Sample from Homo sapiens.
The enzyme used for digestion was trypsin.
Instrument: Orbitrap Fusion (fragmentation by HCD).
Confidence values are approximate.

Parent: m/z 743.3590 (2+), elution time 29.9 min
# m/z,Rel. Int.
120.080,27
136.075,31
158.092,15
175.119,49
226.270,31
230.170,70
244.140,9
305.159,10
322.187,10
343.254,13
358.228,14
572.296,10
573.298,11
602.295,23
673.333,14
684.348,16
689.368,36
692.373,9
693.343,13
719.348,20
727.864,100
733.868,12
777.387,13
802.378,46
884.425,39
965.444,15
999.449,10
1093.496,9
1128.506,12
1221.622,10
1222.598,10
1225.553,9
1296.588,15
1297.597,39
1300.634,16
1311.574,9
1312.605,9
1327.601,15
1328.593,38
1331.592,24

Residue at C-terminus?
That is arginine (R).

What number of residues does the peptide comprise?
The peptide is 10 residues long.

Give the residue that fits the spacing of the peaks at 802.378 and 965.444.
They sit 163.066 apart, and that matches tyrosine (Y) (residue mass 163.063).

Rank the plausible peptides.
#1 (+229.16)-QEDAEYQAFR (firm, 99%)

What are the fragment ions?
immonium F (120.08), immonium Y (136.08), y1-NH3 (158.09), y1 (175.12), cleaved tag (230.17), y2-NH3 (305.16), y2 (322.19), b1 (358.23), b3 (602.30), b4 (673.33), y5 (684.35), b5 (802.38), y7 (884.43), b6 (965.44), y8 (999.45), b7 (1093.50), y9 (1128.51)

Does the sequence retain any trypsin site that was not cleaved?
Count: 0.